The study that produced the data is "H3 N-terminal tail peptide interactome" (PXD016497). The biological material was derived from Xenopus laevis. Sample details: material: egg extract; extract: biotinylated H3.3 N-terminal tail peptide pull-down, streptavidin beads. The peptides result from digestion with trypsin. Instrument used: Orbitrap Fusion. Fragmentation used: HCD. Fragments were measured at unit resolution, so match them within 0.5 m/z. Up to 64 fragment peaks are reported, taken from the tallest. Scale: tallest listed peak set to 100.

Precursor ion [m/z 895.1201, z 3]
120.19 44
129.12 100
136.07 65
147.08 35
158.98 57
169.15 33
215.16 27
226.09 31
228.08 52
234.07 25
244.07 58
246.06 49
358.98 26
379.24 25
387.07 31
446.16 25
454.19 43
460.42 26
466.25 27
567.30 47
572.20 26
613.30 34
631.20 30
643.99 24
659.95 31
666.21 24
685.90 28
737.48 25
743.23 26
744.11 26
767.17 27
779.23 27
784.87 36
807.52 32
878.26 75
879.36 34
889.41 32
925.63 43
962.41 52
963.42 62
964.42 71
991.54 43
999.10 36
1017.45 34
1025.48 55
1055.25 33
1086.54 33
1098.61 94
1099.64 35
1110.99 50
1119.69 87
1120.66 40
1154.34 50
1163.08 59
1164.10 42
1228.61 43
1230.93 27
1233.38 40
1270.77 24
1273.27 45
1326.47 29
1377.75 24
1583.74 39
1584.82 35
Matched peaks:
147.08: y1
234.07: y2
567.30: y5
666.21: y6
744.11: y13(2+)
1583.74: y14
1025.48: y19(2+)
1098.61: y20(2+)
1163.08: y21(2+)
158.98: b2
246.06: b3
129.12: y1-H2O
228.08: b3-H2O
963.42: b10 or y9
120.19: F immonium
1584.82: y14+i
Proposed peptide: TGSLEFSIAGHPNDFFPVTVSFVSK
Posterior probability: 0.99
Alternatives: -
Mods: none
Chemical formula: C125H183N29O37
Precursor mass error: +2.0 ppm
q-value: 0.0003